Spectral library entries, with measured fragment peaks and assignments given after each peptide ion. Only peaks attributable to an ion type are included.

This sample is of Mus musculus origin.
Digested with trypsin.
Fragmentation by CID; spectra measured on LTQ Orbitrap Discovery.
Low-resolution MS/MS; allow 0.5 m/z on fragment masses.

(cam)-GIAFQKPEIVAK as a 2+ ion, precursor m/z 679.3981
200.1,27 a2 or y2-H2O
228.1,26 b2
299.0,42 b3
317.0,15 y3
430.2,25 y4
530.3,18 y9(2+)
557.3,24 b5-NH3
565.9,96 y10(2+)
622.3,21 y11(2+)
638.3,18 y6-H2O
784.4,100 y7
785.4,35 y7+i
912.5,44 y8
913.5,32 y8+i
928.5,28 b8
1041.4,30 b9
1059.5,59 y9
1060.5,32 y9+i
1130.8,98 y10
1140.5,29 b10
1141.5,13 b10+i
Assignment confidence: 85%